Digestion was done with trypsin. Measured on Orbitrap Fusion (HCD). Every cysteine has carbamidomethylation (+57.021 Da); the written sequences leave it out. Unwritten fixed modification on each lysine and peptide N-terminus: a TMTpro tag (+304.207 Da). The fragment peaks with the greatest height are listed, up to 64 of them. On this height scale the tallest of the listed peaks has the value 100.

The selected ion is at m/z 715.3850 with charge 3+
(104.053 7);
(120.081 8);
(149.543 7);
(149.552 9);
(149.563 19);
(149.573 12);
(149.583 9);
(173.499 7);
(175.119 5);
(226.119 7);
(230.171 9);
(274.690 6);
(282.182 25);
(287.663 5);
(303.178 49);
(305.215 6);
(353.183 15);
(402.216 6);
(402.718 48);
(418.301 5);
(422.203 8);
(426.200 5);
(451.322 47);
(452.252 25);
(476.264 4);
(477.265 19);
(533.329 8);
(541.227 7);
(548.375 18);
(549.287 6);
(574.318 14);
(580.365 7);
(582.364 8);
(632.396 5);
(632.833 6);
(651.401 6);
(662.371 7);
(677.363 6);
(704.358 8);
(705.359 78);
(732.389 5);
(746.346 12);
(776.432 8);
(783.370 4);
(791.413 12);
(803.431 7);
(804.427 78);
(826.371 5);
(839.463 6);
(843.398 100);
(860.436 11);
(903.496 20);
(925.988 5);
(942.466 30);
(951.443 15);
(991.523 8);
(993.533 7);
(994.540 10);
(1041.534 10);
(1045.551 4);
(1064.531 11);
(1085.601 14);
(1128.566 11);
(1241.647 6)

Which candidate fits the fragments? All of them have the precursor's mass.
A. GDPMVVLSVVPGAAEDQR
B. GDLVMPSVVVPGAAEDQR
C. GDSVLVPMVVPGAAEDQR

A fits best. Number of matched b and y ions: 14 for A, 8 for B and 8 for C.

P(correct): 0.99
Peak identities: imm. M (104.053), y1 (175.119), internal PGA (226.119), y2 (303.178), whole tag (305.215), y8++ (422.203), internal PGAAE (426.200), b2 (477.265), internal PGAAED (541.227), b3 (574.318), a4 (677.363), b4 (705.359), y7 (746.346), a5 (776.432), b5 (804.427), y8-NH3 (826.371), y8 (843.398), b6 (903.496), y9 (942.466), y10 (1041.534), b8-H2O (1085.601), y11 (1128.566), y12 (1241.647)